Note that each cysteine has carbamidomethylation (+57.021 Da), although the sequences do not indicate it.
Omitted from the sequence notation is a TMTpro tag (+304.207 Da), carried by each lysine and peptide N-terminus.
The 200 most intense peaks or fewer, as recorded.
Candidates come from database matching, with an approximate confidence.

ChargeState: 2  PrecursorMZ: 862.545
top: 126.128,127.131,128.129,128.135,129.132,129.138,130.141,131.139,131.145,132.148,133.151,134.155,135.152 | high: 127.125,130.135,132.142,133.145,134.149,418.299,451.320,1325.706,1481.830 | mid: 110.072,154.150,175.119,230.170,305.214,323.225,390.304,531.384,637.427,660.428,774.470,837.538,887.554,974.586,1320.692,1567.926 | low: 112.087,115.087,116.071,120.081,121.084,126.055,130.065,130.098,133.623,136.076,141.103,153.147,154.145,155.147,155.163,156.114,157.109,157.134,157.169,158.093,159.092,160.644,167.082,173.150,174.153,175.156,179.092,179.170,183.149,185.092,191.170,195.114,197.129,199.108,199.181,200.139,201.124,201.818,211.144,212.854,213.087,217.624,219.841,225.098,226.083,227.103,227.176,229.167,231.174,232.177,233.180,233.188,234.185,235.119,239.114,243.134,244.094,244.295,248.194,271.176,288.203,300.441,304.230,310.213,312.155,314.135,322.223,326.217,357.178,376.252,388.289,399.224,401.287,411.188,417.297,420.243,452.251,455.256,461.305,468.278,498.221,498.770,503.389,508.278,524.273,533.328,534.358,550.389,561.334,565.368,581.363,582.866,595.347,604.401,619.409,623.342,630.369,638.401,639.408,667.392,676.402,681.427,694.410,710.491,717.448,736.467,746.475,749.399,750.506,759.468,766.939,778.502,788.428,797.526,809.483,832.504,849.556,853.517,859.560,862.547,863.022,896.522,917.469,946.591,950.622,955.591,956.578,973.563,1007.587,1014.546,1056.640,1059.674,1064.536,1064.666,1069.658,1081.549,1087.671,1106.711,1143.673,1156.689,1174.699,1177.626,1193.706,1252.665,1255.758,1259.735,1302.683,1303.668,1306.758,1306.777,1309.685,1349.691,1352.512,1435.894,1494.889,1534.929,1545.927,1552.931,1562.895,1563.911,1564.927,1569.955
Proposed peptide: ILENISLSVK (confidence 0.99)
PTMs: only the fixed ones
Molecular formula: C66[13C]14H140N14[15N]4O22
Calculated monoisotopic mass: 1723.0741 Da
Bond coverage: 9 of 9
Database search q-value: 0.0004
Measured neutral mass: 1723.075 Da
Fragment annotation: reporter at 126.128 | reporter at 127.125 | reporter at 127.131 | reporter at 128.129 | reporter at 128.135 | reporter at 129.132 | reporter at 129.138 | reporter at 130.135 | reporter at 130.141 | reporter at 131.139 | reporter at 131.145 | reporter at 132.142 | reporter at 132.148 | reporter at 133.145 | reporter at 133.151 | reporter at 134.149 | reporter at 134.155 | reporter at 135.152 | cleaved tag at 305.214 | int. LEN at 357.178 | a_1 at 390.304 | b_1 at 418.299 | y_1 at 451.320 | a_2 at 503.389 | b_2 at 531.384 | y_2 at 550.389 | y_3-H2O at 619.409 | y_3 at 637.427 | b_3 at 660.428 | a_4 at 746.475 | y_4 at 750.506 | b_4 at 774.470 | y_5 at 837.538 | a_5 at 859.560 | prec++ at 862.547 | b_5 at 887.554 | a_6 at 946.591 | y_6 at 950.622 | b_6-H2O at 956.578 | b_6 at 974.586 | a_7 at 1059.674 | y_7 at 1064.666 | b_7-H2O at 1069.658 | b_7 at 1087.671 | b_8-H2O at 1156.689 | b_8 at 1174.699 | y_8 at 1193.706 | b_9-H2O at 1255.758

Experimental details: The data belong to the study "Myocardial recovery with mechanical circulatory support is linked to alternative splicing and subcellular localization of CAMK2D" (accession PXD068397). Organism(s): Homo sapiens. The proteins were cleaved with trypsin. The instrument was Q Exactive HF-X. The peak lists were processed by MaxQuant, which moves fragments of known charge to their 1+ m/z.